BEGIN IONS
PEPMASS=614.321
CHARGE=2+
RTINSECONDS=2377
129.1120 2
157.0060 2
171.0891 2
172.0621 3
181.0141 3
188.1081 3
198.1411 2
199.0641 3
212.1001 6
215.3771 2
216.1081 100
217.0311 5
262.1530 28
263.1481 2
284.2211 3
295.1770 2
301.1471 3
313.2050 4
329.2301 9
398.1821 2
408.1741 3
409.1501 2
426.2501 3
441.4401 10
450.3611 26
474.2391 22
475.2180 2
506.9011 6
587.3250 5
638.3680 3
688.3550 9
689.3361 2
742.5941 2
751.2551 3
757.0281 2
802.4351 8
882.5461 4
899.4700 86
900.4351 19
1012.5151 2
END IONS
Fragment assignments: 262.15 is y2, 474.24 is y4, 587.33 is y5, 688.36 is y6, 802.44 is y7, 899.47 is y8, 1012.52 is y9, 216.11 is b2, 426.25 is b4, 199.06 is b2-NH3, 188.11 is a2, 129.11 is imm(R)
Possible peptides:
1. TNIPNTLPDSR - secure, 99%
Modified residues: none
Calculated mass: 1226.6255 Da
Intensity explained: 67%
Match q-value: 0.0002
Order not fixed by the main ion series: T1-N2, P8-D9, S10-R11

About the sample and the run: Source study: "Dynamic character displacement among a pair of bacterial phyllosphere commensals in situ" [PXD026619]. Species in the dataset: Rhizobium sp. Leaf68 and Sphingomonas sp. Leaf257. The digesting enzyme was trypsin. The peptide ions were fragmented by HCD; the mass spectrometer was Orbitrap Fusion.